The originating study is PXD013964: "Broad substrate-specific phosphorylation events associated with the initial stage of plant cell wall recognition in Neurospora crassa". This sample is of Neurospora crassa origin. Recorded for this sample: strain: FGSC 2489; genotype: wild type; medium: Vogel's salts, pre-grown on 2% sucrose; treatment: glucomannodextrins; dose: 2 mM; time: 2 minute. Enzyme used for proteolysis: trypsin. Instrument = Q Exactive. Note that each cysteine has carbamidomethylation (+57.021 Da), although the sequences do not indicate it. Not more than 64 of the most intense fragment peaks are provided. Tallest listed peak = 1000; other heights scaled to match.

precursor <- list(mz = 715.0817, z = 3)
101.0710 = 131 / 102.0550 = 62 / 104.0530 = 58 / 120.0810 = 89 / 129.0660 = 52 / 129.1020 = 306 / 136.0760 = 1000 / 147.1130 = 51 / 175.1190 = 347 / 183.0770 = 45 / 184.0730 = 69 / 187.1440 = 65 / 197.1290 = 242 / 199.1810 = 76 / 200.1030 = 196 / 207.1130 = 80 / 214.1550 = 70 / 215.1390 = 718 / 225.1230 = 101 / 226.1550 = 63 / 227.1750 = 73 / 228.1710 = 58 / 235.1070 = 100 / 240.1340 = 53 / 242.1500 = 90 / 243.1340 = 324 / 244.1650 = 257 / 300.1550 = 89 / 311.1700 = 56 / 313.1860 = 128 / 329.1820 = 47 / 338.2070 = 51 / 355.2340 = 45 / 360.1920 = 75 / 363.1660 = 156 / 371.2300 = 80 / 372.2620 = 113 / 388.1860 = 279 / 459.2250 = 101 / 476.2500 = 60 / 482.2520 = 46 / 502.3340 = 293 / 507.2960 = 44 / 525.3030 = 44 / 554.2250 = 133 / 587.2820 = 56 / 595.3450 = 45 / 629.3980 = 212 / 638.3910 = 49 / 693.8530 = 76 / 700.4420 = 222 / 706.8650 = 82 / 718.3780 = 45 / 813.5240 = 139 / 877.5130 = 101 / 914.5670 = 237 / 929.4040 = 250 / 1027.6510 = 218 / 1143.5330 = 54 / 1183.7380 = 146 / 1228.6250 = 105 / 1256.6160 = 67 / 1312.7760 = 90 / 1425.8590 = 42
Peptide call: ELYAQLLEGVLTLAGTVKPK
Probability correct: 99%
Mods: none | Theoretical neutral mass: 2142.2300 Da | Mass error: -3.1 ppm | Share of listed intensity explained: 71% | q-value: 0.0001 | From protein: U3 small nucleolar RNA-associated protein 10 (rbg-5, Q7RZM8) | Residues: 1219-1238 | Organism: Neurospora crassa | Order taken from the database: E1-L2, Y3-L6, G9-V10, G15-V17
Matched peaks:
101.0710 = 131 (imm. Q) / 102.0550 = 62 (a1) / 104.0530 = 58 (none) / 120.0810 = 89 (none) / 129.0660 = 52 (internal AG) / 129.1020 = 306 (y1-H2O) / 136.0760 = 1000 (imm. Y) / 147.1130 = 51 (y1) / 175.1190 = 347 (none) / 183.0770 = 45 (none) / 184.0730 = 69 (none) / 187.1440 = 65 (none) / 197.1290 = 242 (none) / 199.1810 = 76 (internal LL-CO) / 200.1030 = 196 (internal AQ) / 207.1130 = 80 (internal YA-CO) / 214.1550 = 70 (internal QL-CO) / 215.1390 = 718 (a2) / 225.1230 = 101 (b2-H2O) / 226.1550 = 63 (y2-H2O) / 227.1750 = 73 (internal LL) / 228.1710 = 58 (internal VK) / 235.1070 = 100 (internal YA) / 240.1340 = 53 (none) / 242.1500 = 90 (internal QL) / 243.1340 = 324 (b2) / 244.1650 = 257 (y2) / 300.1550 = 89 (internal LEG) / 311.1700 = 56 (none) / 313.1860 = 128 (internal AQL) / 329.1820 = 47 (internal AGTV) / 338.2070 = 51 (none) / 355.2340 = 45 (y3-NH3) / 360.1920 = 75 (none) / 363.1660 = 156 (internal YAQ) / 371.2300 = 80 (internal GVLT) / 372.2620 = 113 (y3) / 388.1860 = 279 (b3-H2O) / 459.2250 = 101 (b4-H2O) / 476.2500 = 60 (internal LYAQ) / 482.2520 = 46 (none) / 502.3340 = 293 (none) / 507.2960 = 44 (none) / 525.3030 = 44 (none) / 554.2250 = 133 (none) / 587.2820 = 56 (b5-H2O) / 595.3450 = 45 (none) / 629.3980 = 212 (y6) / 638.3910 = 49 (none) / 693.8530 = 76 (none) / 700.4420 = 222 (y7) / 706.8650 = 82 (none) / 718.3780 = 45 (b6) / 813.5240 = 139 (y8) / 877.5130 = 101 (none) / 914.5670 = 237 (y9) / 929.4040 = 250 (none) / 1027.6510 = 218 (y10) / 1143.5330 = 54 (none) / 1183.7380 = 146 (y12) / 1228.6250 = 105 (none) / 1256.6160 = 67 (none) / 1312.7760 = 90 (y13) / 1425.8590 = 42 (y14)